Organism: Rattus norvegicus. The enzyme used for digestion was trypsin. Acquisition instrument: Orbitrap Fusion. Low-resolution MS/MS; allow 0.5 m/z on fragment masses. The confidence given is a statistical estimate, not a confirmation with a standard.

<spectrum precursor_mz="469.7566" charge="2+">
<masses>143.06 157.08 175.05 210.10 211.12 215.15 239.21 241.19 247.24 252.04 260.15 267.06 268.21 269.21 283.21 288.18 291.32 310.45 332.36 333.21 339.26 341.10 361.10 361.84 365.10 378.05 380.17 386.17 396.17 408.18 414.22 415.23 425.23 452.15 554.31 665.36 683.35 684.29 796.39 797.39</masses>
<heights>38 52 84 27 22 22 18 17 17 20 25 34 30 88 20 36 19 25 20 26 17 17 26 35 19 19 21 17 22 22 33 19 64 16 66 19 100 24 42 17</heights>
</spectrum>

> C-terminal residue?
R, that is, arginine.

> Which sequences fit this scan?
AALEEHLR (prob. 99%)

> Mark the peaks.
175.05 y1; 288.18 y2; 425.23 y3; 554.31 y4; 683.35 y5; 796.39 y6; 143.06 b2; 157.08 y1-H2O; 408.18 y3-NH3; 665.36 y5-H2O; 684.29 y5 isotope; 797.39 y6 isotope

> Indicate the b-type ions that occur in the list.
b2.

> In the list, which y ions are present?
y1, y2, y3, y4, y5 and y6.